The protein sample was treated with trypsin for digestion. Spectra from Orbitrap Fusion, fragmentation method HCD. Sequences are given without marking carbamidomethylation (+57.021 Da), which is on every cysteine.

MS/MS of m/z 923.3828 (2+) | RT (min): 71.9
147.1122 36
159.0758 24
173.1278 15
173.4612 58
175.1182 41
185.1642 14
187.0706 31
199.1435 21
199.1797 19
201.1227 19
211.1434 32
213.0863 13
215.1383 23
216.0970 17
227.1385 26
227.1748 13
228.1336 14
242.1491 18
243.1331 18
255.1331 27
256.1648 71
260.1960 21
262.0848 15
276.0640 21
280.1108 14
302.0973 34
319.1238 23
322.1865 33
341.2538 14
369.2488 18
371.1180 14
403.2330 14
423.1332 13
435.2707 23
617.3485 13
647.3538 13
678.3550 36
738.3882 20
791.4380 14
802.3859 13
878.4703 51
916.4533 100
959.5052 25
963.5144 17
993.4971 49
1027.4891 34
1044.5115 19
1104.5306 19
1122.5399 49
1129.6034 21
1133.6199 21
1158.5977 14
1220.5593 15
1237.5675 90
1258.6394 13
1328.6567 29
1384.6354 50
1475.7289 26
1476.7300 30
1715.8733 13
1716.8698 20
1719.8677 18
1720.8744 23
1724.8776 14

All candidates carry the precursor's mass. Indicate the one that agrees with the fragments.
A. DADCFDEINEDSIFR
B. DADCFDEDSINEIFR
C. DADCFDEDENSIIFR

Candidate B: DADCFDEDSINEIFR. How many b and y ions does each candidate match? 9 for A, 12 for B and 10 for C.

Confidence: 99%
Matched peaks:
  175.1182 y1
  322.1865 y2
  435.2707 y3
  678.3550 y5
  791.4380 y6
  878.4703 y7
  993.4971 y8
  1122.5399 y9
  1237.5675 y10
  1384.6354 y11
  187.0706 b2
  302.0973 b3
  1104.5306 y9-18
  159.0758 a2
  423.1332 int. DCF